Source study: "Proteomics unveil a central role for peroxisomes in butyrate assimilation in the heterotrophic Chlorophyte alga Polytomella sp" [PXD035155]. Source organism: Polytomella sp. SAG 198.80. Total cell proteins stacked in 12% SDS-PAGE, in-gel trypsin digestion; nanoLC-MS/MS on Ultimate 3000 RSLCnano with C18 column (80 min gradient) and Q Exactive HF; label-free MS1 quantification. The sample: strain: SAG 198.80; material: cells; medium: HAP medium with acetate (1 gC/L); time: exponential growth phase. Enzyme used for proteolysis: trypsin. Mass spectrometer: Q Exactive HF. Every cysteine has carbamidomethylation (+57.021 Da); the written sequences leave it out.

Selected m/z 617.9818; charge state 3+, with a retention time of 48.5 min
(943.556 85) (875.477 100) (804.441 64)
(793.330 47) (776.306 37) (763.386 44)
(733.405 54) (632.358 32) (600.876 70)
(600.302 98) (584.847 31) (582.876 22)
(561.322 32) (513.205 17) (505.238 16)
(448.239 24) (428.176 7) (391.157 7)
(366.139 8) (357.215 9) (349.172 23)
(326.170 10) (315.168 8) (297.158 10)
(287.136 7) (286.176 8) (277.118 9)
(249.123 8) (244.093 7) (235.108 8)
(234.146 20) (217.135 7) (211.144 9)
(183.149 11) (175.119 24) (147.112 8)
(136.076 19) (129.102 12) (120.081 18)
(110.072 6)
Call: FENTTEALAAATALVDSK - high
PTMs: none
Monoisotopic mass: 1850.9262 Da
Mass error: -1.4 ppm
Cleavages seen: 12 of 17
Source protein: Nop domain-containing protein (PPAR00522_LOCUS10683, A0A7S0YG14)
Precursor neutral mass: 1850.924 Da
Peak annotations:
ion	m/z
immonium F	120.081
y1-H2O	129.102
y1	147.112
y2	234.146
EN internal	244.093
a2	249.123
b2	277.118
TAL internal	286.176
y3	349.172
b3	391.157
y4	448.239
y5	561.322
y6	632.358
y7	733.405
b7-NH3	776.306
b7	793.330
y8	804.441
y9	875.477